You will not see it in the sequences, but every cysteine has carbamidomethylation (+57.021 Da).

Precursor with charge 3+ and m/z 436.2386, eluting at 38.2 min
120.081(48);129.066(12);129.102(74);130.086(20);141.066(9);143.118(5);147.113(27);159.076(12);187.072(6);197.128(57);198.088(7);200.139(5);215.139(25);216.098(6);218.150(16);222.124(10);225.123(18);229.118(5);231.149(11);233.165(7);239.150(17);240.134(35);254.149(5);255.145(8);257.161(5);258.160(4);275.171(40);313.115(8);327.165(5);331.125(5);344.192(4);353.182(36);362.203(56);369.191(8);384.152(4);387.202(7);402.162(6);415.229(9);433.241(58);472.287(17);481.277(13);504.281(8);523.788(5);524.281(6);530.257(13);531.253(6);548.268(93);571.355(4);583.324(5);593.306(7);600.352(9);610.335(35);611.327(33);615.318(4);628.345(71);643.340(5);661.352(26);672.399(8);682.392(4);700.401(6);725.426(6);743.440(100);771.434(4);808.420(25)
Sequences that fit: {"EAVAKFLDASGAK": 0.99}
Modifications: none; Molecular formula: C58H95N15O19; Monoisotopic mass: 1305.6929 Da; Mass error: +0.8 ppm; Protein: eIF5-mimic protein 2 (BZW1, Q7L1Q6); Precursor neutral mass: 1305.694 Da; Stretches of unproven order: E1-V3, A4-K5
Labelled peaks:
147.113 → y1
218.150 → y2
275.171 → y3
362.203 → y4
433.241 → y5
548.268 → y6
661.352 → y7
808.420 → y8
504.281 → y10^2
129.102 → y1-H2O
130.086 → y1-NH3
200.139 → y2-H2O
257.161 → y3-H2O
344.192 → y4-H2O
415.229 → y5-H2O
530.257 → y6-H2O
643.340 → y7-H2O
353.182 → b4-H2O
481.277 → b5-H2O
628.345 → b6-H2O
129.066 → internal-GA
141.066 → internal-AS-H2O
159.076 → internal-AS
187.072 → internal-DA
198.088 → internal-ASG-H2O
216.098 → internal-ASG
229.118 → internal-LD
331.125 → internal-DASG
120.081 → immonium F

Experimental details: Sample organism: Homo sapiens. The method of fragmentation was HCD.